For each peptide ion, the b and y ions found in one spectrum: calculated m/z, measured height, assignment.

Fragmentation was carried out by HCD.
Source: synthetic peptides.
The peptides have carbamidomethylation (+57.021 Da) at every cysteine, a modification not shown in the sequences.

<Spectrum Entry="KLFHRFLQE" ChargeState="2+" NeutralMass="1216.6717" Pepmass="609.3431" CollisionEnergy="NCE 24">
<Mz>148.060 242.186 276.119 389.203 389.255 415.219 471.787 488.754 526.314 535.817 545.296 682.415 692.373 829.432 942.567 976.500 1089.584</Mz>
<I>0.19 0.13 0.13 0.04 0.09 0.07 0.12 0.30 0.12 1.00 0.34 0.09 0.15 0.31 0.16 0.54 0.21</I>
<assignment>"y1" "b2" "y2" "y3" "b3" "y6++" "b7++" "y7++" "b4" "b8++" "y8++" "b5" "y5" "y6" "b7" "y7" "y8"</assignment>
</Spectrum>

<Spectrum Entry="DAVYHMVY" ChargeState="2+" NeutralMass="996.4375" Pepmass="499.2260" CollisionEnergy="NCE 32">
<Mz>182.081 187.071 281.150 286.140 293.635 412.190 449.203 549.249 586.262 712.312 717.302 811.381 816.371</Mz>
<I>1.00 0.63 0.07 0.13 0.03 0.02 0.06 0.19 0.59 0.19 0.54 0.10 0.14</I>
<assignment>"y1" "b2" "y2" "b3" "b5++" "y3" "b4" "y4" "b5" "y5" "b6" "y6" "b7"</assignment>
</Spectrum>

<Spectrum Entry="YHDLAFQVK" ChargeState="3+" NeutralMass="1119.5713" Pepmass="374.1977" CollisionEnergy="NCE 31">
<Mz>147.113 208.582 246.181 261.158 301.130 374.177 374.240 416.156 521.308 529.241 592.345 600.278</Mz>
<I>0.28 0.02 0.30 0.05 0.47 0.02 0.22 1.00 0.36 0.28 0.05 0.13</I>
<assignment>"y1" "b3++" "y2" "y4++" "b2" "b6++" "y3" "b3" "y4" "b4" "y5" "b5"</assignment>
</Spectrum>

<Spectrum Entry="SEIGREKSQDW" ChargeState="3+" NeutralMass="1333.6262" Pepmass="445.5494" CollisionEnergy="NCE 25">
<Mz>205.097 217.082 320.124 503.241 508.262 559.783 565.775 624.304 663.310 800.426</Mz>
<I>0.08 0.22 0.04 0.20 0.02 1.00 0.19 0.17 0.02 0.01</I>
<assignment>"y1" "b2" "y2" "y8++" "b9++" "y9++" "b10++" "y10++" "y5" "b7"</assignment>
</Spectrum>

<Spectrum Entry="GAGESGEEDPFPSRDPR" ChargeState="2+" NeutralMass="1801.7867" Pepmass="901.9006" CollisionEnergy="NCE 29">
<Mz>175.119 272.172 486.257 832.296 971.506 1531.630</Mz>
<I>0.04 1.00 0.05 0.05 0.11 0.49</I>
<assignment>"y1" "y2" "y8++" "b9" "y8" "b15"</assignment>
</Spectrum>

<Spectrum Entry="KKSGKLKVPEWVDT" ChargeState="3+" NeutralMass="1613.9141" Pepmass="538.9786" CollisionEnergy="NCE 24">
<Mz>120.066 129.102 235.092 257.197 334.161 385.766 435.300 483.827 520.240 529.346 548.348 641.388 679.869 690.922 743.917 746.336 748.435 869.593</Mz>
<I>0.31 0.09 0.65 0.03 0.03 0.02 0.08 0.01 0.01 0.01 0.11 0.40 0.02 1.00 0.04 0.02 0.47 0.02</I>
<assignment>"y1" "b2++" "y2" "b2" "y3" "b7++" "b8++" "b9++" "y4" "b5" "b10++" "b11++" "y12++" "b12++" "y13++" "y6" "b13++" "b8"</assignment>
</Spectrum>

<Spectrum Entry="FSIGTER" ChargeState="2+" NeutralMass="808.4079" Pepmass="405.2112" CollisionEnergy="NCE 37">
<Mz>175.119 235.108 304.162 405.209 462.231 575.315 662.347</Mz>
<I>0.58 0.16 0.07 0.09 1.00 0.62 0.67</I>
<assignment>"y1" "b2" "y2" "y3" "y4" "y5" "y6"</assignment>
</Spectrum>

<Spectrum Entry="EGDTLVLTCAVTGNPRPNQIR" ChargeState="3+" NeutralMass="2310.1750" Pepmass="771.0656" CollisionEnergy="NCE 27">
<Mz>175.119 302.098 403.146 440.759 516.230 526.291 576.815 615.298 626.349 661.868 728.383 741.883 792.407 848.949 898.483 955.025 1005.549</Mz>
<I>0.02 0.03 0.05 0.02 0.10 0.02 0.05 0.09 0.04 0.06 0.03 0.22 0.57 1.00 0.71 0.16 0.06</I>
<assignment>"y1" "b3" "b4" "y7++" "b5" "y9++" "y10++" "b6" "y11++" "y12++" "b7" "y13++" "y14++" "y15++" "y16++" "y17++" "y18++"</assignment>
</Spectrum>

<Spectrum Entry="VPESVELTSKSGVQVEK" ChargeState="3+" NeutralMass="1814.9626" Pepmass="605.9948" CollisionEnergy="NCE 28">
<Mz>147.113 197.128 276.155 326.171 375.224 413.203 437.753 481.269 531.793 588.335 641.314 652.856 659.372 702.391 745.907 746.404 810.428 858.954 874.499 961.531 1062.579 1304.706</Mz>
<I>0.32 0.20 0.12 0.04 0.12 0.12 0.08 0.04 0.12 0.12 0.08 0.20 0.20 0.12 0.80 1.00 0.92 0.92 0.08 0.16 0.04 0.04</I>
<assignment>"y1" "b2" "y2" "b3" "y3" "b4" "y8++" "y9++" "y10++" "y11++" "b6" "y12++" "y6" "y13++" "y14++" "y7" "y15++" "y16++" "y8" "y9" "y10" "y12"</assignment>
</Spectrum>

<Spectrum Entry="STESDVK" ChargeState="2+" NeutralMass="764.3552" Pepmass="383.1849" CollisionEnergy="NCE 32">
<Mz>147.113 189.087 246.181 339.669 361.208 448.240 577.283 678.330</Mz>
<I>0.63 0.25 1.00 0.03 0.09 0.37 0.60 0.14</I>
<assignment>"y1" "b2" "y2" "y6++" "y3" "y4" "y5" "y6"</assignment>
</Spectrum>

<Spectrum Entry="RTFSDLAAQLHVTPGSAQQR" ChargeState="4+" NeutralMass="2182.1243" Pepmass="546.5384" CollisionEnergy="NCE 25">
<Mz>175.119 251.640 295.156 303.178 360.687 372.193 396.206 405.224 431.236 431.725 480.925 502.273 532.283 540.781 589.305 597.323 607.283 620.825 646.327 661.352 670.359 696.871 720.367 720.883 732.389 743.379 788.931 791.405 797.920 841.436 844.427 862.442 876.955 1103.584</Mz>
<I>0.02 0.04 0.02 0.12 0.04 0.45 0.16 0.03 0.38 0.03 0.03 0.19 0.02 0.08 0.12 0.09 1.00 0.10 0.21 0.13 0.18 0.68 0.59 0.55 0.53 0.27 0.03 0.26 0.25 0.11 0.10 0.03 0.04 0.03</I>
<assignment>"y1" "y4++" "y5++" "y2" "b6++" "y7++" "b7++" "b3" "y3" "b8++" "b13+++" "y4" "b15+++" "y10++" "y5" "y11++" "b5" "b11++" "y6" "y12++" "b12++" "y13++" "b6" "b13++" "y14++" "y7" "y15++" "b7" "b15++" "b16++" "y8" "b8" "b17++" "b10"</assignment>
</Spectrum>

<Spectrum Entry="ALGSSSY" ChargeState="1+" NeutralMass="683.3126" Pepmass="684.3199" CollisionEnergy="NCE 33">
<Mz>182.081 185.128 242.150 269.113 329.182 356.145 416.214 443.177 500.199 613.283</Mz>
<I>0.42 1.00 0.77 0.84 0.44 0.34 0.13 0.07 0.17 0.05</I>
<assignment>"y1" "b2" "b3" "y2" "b4" "y3" "b5" "y4" "y5" "y6"</assignment>
</Spectrum>

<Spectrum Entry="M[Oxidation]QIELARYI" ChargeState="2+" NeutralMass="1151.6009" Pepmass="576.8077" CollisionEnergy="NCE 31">
<Mz>132.102 276.101 295.165 389.185 429.729 451.266 518.228 522.303 635.388 764.430 858.450 877.514 1005.573 1021.514</Mz>
<I>0.04 0.37 0.03 0.25 0.03 0.11 0.06 0.33 0.38 1.00 0.02 0.80 0.09 0.01</I>
<assignment>"y1" "b2" "y2" "b3" "b7++" "y3" "b4" "y4" "y5" "y6" "b7" "y7" "y8" "b8"</assignment>
</Spectrum>

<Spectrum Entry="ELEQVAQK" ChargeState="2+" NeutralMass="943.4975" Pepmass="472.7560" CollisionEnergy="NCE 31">
<Mz>147.113 243.134 275.171 346.208 445.277 500.235 573.336 670.341 702.378 815.462</Mz>
<I>0.41 0.18 0.29 1.00 0.67 0.01 0.40 0.01 0.75 0.05</I>
<assignment>"y1" "b2" "y2" "y3" "y4" "b4" "y5" "b6" "y6" "y7"</assignment>
</Spectrum>